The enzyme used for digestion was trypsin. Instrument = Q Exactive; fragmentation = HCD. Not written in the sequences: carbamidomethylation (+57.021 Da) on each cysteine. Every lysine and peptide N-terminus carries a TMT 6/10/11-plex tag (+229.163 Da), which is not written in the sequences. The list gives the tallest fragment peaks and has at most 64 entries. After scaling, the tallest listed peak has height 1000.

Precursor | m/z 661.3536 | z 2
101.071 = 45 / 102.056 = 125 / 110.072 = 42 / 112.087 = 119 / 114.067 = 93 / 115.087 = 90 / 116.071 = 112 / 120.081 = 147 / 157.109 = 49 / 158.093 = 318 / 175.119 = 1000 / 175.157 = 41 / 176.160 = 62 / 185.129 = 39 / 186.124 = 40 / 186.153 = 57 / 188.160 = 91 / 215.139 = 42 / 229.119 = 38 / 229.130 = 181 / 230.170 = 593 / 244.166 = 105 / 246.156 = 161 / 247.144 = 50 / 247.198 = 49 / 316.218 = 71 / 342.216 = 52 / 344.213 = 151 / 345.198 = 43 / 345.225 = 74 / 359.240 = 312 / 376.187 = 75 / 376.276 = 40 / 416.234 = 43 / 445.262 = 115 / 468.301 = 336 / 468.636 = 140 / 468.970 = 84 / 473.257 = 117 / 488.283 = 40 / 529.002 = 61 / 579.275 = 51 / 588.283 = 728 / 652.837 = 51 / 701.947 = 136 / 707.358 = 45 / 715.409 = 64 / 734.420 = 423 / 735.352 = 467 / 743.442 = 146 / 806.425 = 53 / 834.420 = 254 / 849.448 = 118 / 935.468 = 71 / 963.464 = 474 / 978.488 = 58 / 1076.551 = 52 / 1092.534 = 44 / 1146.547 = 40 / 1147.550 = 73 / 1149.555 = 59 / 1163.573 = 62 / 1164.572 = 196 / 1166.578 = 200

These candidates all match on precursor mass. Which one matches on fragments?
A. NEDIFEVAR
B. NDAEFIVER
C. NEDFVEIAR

C, namely NEDFVEIAR.

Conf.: 99%
Identified fragments:
y1 +R: 175.119
y2 +A: 246.156
y3 +I: 359.240
y4 +E: 488.283
y6 +FV: 734.420
y7 +D: 849.448
y8 +E: 978.488
b1 +N: 344.213
b2 +E: 473.257
b3 +D: 588.283
b4 +F: 735.352
b5 +V: 834.420
b6 +E: 963.464
b7 +I: 1076.551
y1-H2O: 157.109
y1-NH3: 158.093
y2-NH3: 229.130
y3-NH3: 342.216
a1: 316.218
a2: 445.262
a4: 707.358
a5: 806.425
a6: 935.468
precursor-NH3++: 652.837
internal IA: 185.129
internal VE: 229.119
internal FV: 247.144
internal FVE: 376.187
imm. E: 102.056
imm. R-NH3: 112.087
imm. F: 120.081
whole tag: 230.170